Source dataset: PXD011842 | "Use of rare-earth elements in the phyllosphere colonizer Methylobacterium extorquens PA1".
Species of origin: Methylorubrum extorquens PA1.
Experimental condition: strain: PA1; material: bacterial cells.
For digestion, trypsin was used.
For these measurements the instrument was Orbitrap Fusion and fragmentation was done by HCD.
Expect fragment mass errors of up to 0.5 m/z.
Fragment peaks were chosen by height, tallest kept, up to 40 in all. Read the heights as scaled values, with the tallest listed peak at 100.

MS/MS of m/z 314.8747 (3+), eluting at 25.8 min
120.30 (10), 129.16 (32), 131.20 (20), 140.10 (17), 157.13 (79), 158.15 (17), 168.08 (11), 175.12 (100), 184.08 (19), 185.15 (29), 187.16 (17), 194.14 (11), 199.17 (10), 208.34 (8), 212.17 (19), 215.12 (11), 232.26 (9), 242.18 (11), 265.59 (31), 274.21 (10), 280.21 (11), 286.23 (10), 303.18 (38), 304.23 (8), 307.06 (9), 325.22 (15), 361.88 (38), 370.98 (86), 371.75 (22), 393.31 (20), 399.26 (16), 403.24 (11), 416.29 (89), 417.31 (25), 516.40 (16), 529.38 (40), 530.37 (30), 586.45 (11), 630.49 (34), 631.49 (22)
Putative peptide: ALQTILKR, probability 99%
Modified residues: none | Error: +0.1 ppm | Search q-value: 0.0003 | From protein: Uncharacterized protein (BK022_25520, A0A1S1P0E1) | Taxon: Methylorubrum extorquens | Neutral mass: 941.602 Da | Stretches of unproven order: A1-L2
Annotation:
y1	175.12
y3	416.29
a2 or y1-H2O	157.13
y4	529.38
y2	303.18
y5	630.49
y4^2+	265.59
b2	185.15
y3 13C	417.31
y3-NH3	399.26
y2-NH3	286.23